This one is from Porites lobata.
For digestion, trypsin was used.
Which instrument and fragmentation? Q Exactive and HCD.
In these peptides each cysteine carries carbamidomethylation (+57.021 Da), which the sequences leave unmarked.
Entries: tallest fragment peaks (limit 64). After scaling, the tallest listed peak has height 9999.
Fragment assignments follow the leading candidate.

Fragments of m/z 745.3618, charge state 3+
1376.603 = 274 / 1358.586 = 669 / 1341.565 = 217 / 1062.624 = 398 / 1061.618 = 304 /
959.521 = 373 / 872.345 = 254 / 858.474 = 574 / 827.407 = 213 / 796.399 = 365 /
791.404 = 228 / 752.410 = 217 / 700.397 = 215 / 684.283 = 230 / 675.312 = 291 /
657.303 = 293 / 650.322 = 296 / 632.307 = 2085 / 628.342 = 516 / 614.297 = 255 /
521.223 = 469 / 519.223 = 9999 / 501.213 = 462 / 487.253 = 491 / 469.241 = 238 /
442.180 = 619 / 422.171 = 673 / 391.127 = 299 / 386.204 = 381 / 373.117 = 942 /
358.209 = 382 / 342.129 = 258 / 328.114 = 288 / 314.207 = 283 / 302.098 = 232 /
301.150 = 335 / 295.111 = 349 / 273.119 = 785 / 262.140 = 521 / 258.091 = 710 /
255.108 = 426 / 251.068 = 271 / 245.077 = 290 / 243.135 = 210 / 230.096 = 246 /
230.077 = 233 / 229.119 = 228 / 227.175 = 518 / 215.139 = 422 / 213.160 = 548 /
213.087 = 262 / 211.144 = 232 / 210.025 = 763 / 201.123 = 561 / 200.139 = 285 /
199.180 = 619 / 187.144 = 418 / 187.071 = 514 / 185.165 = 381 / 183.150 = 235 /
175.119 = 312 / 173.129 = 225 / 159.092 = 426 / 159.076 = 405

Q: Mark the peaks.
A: y2+ at 262.14, y3+ at 422.17, y4+ at 519.22, y5+ at 632.31, y7+ at 858.47, y8+ at 959.52, b2+ at 159.08, b3+ at 273.12, b4+ at 386.20, b5+ at 487.25, b7+ at 675.31, b14+ at 1376.60, y4-H2O+ at 501.21, y5-H2O+ at 614.30, b3-H2O+ at 255.11, b5-H2O+ at 469.24, b7-H2O+ at 657.30, b9-H2O+ at 827.41, b14-H2O+ at 1358.59, a4+ at 358.21, int. IP-CO at 183.15, int. GE at 187.07, int. LT-CO at 187.14, int. IL-CO at 199.18, int. IP at 211.14, int. LT at 215.14, int. IL at 227.18, int. PC-CO at 230.10, int. ED at 245.08, int. PC at 258.09, int. GED at 302.10, int. PCD at 373.12

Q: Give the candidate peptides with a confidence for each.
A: GTNLTGMGLGEDETILIPCDK (confidence 99%)

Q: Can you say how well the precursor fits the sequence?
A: Expected m/z 745.3608; deviation +1.3 ppm.